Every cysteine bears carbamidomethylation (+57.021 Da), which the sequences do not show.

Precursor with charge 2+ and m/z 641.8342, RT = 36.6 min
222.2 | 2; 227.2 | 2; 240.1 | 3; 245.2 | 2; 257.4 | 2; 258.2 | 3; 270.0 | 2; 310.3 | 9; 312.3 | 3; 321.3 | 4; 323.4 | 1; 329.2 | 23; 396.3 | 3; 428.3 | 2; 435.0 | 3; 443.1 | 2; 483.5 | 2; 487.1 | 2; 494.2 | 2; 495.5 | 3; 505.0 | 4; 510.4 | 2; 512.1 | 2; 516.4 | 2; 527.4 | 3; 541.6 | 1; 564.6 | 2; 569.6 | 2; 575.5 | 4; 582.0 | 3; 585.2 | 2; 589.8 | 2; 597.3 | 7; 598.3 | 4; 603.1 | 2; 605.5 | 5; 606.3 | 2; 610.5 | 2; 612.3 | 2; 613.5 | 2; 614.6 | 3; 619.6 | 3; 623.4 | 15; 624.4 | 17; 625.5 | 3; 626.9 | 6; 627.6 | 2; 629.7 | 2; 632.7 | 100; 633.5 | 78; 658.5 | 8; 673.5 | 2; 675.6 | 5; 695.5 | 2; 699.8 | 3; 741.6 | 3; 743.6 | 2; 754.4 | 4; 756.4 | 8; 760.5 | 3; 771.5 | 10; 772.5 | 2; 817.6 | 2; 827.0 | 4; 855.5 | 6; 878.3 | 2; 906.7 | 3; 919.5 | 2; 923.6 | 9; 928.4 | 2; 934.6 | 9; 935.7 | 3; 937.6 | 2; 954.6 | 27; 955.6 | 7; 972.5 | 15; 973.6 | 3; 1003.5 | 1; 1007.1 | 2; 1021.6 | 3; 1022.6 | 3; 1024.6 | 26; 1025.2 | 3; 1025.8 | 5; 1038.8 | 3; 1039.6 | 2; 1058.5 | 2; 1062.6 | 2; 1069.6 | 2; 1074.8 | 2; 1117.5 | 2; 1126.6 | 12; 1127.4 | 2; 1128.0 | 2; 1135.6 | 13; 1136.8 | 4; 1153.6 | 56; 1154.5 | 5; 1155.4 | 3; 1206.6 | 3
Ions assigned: 312.3 b(3)-NH3; 329.2 b(3); 494.2 y(4)-H2O; 510.4 b(5)-NH3; 527.4 b(5); 632.7 parent-H2O(2+); 658.5 b(6); 754.4 b(7)-NH3; 756.4 y(6); 771.5 b(7); 772.5 b(7) iso1; 855.5 y(7); 934.6 b(8); 935.7 b(8) iso1; 954.6 y(8); 955.6 y(8) iso1; 1021.6 b(9); 1126.6 y(10); 1127.4 y(10) iso1
Best match: RGDVVMIYSSR
P(correct): 99%
PTMs: none
Mass error: +3.0 ppm
Matched intensity: 36%
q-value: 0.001

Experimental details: Sample from Saccharomyces cerevisiae. Conditions of this sample: run type: fraction series; material: daughter cells; time: one synchronized cell cycle from virgin G1 cells; fraction: 21. Proteolysis was carried out with trypsin. The mass spectrometer was LTQ Orbitrap. Fragment masses are of low resolution, good to about 0.5 m/z.